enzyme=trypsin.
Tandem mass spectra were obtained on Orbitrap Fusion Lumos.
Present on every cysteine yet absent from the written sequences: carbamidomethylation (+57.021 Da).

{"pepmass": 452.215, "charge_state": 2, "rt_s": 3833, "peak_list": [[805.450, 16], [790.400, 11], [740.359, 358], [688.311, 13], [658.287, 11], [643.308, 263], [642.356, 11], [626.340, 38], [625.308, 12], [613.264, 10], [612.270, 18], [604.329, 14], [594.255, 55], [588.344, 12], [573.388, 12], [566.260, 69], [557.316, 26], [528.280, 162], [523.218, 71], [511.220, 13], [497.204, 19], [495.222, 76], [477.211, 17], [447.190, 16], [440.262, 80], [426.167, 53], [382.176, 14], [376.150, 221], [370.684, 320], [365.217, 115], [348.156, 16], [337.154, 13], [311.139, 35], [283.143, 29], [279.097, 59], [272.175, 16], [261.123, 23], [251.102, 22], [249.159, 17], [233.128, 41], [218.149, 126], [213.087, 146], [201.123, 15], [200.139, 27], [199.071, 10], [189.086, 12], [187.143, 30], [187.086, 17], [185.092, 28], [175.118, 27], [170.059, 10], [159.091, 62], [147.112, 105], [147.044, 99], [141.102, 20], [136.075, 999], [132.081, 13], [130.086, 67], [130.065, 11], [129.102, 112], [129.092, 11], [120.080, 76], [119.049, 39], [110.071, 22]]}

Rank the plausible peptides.
YPDYFAK [99%]

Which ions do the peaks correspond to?
F immonium	120.080
y1-H2O	129.102
y1-NH3	130.086
Y immonium	136.075
y1	147.112
PD-CO internal	185.092
y2-H2O	200.139
y2-NH3	201.123
PD internal	213.087
y2	218.149
a2	233.128
DY-CO internal	251.102
b2	261.123
DY internal	279.097
YF-CO internal	283.143
YF internal	311.139
a3	348.156
y3	365.217
y6++	370.684
b3	376.150
YFA internal	382.176
DYF internal	426.167
DYFA internal	497.204
PDYF internal	523.218
y4	528.280
PDYFA internal	594.255
y5	643.308
y6	740.359

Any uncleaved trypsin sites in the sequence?
Count: 0.

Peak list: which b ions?
b2 and b3.